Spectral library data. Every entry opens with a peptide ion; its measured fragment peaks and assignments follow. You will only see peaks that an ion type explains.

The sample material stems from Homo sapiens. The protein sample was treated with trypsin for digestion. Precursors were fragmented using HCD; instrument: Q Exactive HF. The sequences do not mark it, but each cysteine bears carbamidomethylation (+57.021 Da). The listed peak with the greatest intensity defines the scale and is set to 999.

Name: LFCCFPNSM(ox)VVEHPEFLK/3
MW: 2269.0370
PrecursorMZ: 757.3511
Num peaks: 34
201.1228 288 VE-CO internal
212.1028 201 PN internal
229.1177 155 VE internal
233.1643 999 a2
260.1959 99 y2
261.1586 355 b2
280.1108 316 FC-CO internal
293.0729 78 CC-CO internal
299.1344 110 PNS internal
308.1050 254 FC internal
321.0676 548 CC internal
374.1678 111 PEF internal
407.2634 149 y3
421.1889 241 b3
468.1358 369 FCC internal
545.2401 116 PNSM(ox)V internal
633.3600 702 y5
644.3032 103 PNSM(ox)VV internal
666.3419 93 y11 2+
723.3666 118 y12 2+
739.8852 352 y13-CH4SO 2+
752.4080 86 y6-H2O
762.8777 122 y13-H2O 2+
763.3726 192 y13-NH3 2+
770.4197 329 y6
771.8837 832 y13 2+
845.4158 284 y14 2+
899.4622 286 y7
998.5285 426 y8
1097.6019 218 y9
1244.6219 84 y10
1331.6659 118 y11
1478.7581 240 y13-CH4SO
1542.7587 274 y13
Reliability: confident

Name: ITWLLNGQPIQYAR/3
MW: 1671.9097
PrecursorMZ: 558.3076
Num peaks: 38
136.0753 117 Imm-Y
158.0926 36 y1-NH3
159.0915 356 Imm-W
172.0714 86 NG internal
175.1189 269 y1
183.1492 229 PI-CO internal
186.0874 60 GQ internal
187.1440 266 a2
197.1283 57 b2-H2O
199.1799 87 LL-CO internal
211.1445 65 PI internal
215.1388 181 b2
226.1182 40 QP internal
227.1758 69 LL internal
228.1348 55 LN internal
246.1555 49 y2
260.1376 45 TW-CO internal
272.1751 118 WL-CO internal
285.1541 73 LNG internal
288.1336 88 TW internal
300.1298 52 NGQ internal
300.1701 110 WL internal
339.2022 58 QPI internal
374.2096 171 y6 2+
383.2068 206 b3-H2O
401.2181 206 b3
409.2186 131 y3
486.3044 39 a4
496.2907 47 b4-H2O
514.3011 136 b4
519.2666 42 y4-H2O
520.2541 58 y4-NH3
537.2773 456 y4
627.3807 24 b5
650.3615 170 y5
747.4143 999 y6
932.4918 57 y8
1046.5363 65 y9
Reliability: fairly confident